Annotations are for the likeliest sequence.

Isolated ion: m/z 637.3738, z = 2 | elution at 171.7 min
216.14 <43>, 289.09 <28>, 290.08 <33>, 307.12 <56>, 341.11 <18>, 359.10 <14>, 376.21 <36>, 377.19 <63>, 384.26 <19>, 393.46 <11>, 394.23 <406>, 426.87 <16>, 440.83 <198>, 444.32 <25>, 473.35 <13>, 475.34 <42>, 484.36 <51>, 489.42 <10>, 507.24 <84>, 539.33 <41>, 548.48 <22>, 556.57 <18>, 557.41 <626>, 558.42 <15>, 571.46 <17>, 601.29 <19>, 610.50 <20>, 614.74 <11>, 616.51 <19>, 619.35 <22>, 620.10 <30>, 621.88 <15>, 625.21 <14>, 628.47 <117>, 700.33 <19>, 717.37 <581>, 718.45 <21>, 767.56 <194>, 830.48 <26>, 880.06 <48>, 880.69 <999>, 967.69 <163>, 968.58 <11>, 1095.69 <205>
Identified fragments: 307.12 (y2 +QC[Carbamidomethyl]), 394.23 (y3 +S), 507.24 (y4 +I), 717.37 (y6 +PL), 830.48 (y7 +I), 444.32 (b2 +[TMT6plex]-TI), 557.41 (b3 +I), 767.56 (b5 +PL), 880.69 (b6 +I), 967.69 (b7 +S), 1095.69 (b8 +Q), 289.09 (y2-18), 290.08 (y2-17), 376.21 (y3-18), 377.19 (y3-17), 539.33 (b3-18), 628.47 (parent-18^2), 558.42 (b3+i), 718.45 (y6+i), 968.58 (b7+i)
Ranking: {"[TMT6plex]-TIIPLISQC[Carbamidomethyl]": 0.99}
Mods: a TMT 6/10/11-plex tag on the N-terminus and carbamidomethylation on C9 | Molecular formula: C54[13C]4H101N12[15N]O16S | Calculated mass: 1272.7314 Da | Backbone bonds with an ion: 6 of 8 | From protein: Malate dehydrogenase, mitochondrial (MDH2, P40926) | Location: 204-212 | Taxon: Homo sapiens | Order taken from the database: T1-I2, P4-L5

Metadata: The sample comes from Homo sapiens. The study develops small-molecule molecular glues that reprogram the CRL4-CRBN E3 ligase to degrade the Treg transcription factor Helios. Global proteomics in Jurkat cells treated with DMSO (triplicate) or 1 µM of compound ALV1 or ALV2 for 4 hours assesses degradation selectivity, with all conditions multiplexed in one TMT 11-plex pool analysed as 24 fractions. Experimental condition: run type: fraction series; strain: Jurkat; material: cells; health: T-cell acute lymphoblastic leukemia cell line; time: 4 hours; tmt channels: vehicle (DMSO) x3, ALV1 1 µM, ALV2 1 µM; fraction: 3. Protease: trypsin. The instrument was Orbitrap Fusion Lumos, and the fragmentation method was CID. The fragment scans are low resolution (about ±0.5 m/z).